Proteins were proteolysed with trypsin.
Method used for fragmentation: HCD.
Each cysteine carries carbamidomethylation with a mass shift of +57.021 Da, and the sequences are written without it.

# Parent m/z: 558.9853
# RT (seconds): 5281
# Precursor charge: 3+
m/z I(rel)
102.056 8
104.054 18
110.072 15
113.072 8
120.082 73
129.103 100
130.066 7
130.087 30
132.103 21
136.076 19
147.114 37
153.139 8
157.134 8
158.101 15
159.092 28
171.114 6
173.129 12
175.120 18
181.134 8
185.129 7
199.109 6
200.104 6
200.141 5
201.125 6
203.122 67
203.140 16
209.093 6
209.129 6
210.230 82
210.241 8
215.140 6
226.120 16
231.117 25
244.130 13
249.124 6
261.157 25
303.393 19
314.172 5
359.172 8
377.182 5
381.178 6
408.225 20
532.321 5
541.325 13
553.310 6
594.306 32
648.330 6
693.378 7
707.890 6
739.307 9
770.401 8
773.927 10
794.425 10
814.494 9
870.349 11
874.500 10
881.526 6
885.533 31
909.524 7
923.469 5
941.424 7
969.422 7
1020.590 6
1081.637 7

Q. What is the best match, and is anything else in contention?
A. KKRPELETVWFNK (0.99)

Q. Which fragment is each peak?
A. 147.114 [y1], 261.157 [y2], 408.225 [y3], 594.306 [y4], 693.378 [y5], 794.425 [y6], 923.469 [y7], 773.927 [y12 2+], 129.103 [b2 2+], 881.526 [b7], 1081.637 [b9], 541.325 [b9 2+], 130.087 [y1-NH3], 244.130 [y2-NH3], 532.321 [b9-H2O 2+], 553.310 [precursor-NH3 3+], 173.129 [internal TV-CO], 201.125 [internal TV], 102.056 [E immonium], 120.082 [F immonium], 159.092 [W immonium]

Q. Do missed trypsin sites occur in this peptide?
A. n = 2; after K1 and K2.

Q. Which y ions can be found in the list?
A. y1, y2, y3, y4, y5, y6, y7 and y12.

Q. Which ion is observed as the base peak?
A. m/z 129.103 corresponds to b2 2+, i.e. the first 2 residues (KK), charge 2+.

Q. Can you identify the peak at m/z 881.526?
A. The ion observed at m/z 881.526 is b7. It represents the first 7 residues (KKRPELE), charge 1+.